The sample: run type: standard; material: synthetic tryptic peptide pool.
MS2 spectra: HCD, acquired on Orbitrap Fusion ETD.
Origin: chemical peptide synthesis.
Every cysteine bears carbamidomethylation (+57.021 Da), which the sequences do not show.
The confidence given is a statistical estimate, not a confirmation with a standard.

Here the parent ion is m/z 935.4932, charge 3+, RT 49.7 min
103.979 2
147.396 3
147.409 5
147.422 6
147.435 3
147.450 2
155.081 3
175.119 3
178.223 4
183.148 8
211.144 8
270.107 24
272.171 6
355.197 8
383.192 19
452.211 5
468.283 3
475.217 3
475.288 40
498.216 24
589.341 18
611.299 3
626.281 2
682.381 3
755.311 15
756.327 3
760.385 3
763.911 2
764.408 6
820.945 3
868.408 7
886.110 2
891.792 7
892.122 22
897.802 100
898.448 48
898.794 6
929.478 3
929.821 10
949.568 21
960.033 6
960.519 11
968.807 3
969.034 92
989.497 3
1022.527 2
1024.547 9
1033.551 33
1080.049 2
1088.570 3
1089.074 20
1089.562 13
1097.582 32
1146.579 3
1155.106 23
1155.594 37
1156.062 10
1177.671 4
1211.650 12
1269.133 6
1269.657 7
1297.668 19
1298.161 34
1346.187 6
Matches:
- IPGDLDQEPSLLYADLDHLALSRPR (99%)
Modified residues: none
Intensity explained: 75%
Bonds covered: 14 of 24
Fragment ions: y24(3+) = 897.802; y17(2+) = 969.034; y8(2+) = 475.288; y20(2+) M+1 = 1155.594; y23(2+) M+1 = 1298.161; y18(2+) = 1033.551; y19(2+) = 1097.582; internal-PGDLD = 498.216; internal-PGD = 270.107; y20(2+) = 1155.106; y8 = 949.568; b4 = 383.192; y23(2+) = 1297.668; y10(2+) = 589.341; y21(2+) = 1211.650; y17-NH3(2+) = 960.519; parent-NH3(3+) = 929.821; y18-H2O(2+) = 1024.547; b2 = 211.144; a2 = 183.148; a4 = 355.197; b8 = 868.408; y24(2+) = 1346.187; y17-H2O(2+) = 960.033; y22(2+) = 1269.133; y2 = 272.171; y10 = 1177.671; b6 = 611.299; internal-PG = 155.081; y20-NH3(2+) = 1146.579; y12(2+) = 682.381; parent-H2O(3+) = 929.478; y19-H2O(2+) = 1088.570; y1 = 175.119; internal-PGDLDQ = 626.281; b20-H2O(2+) = 1080.049; y13(2+) = 763.911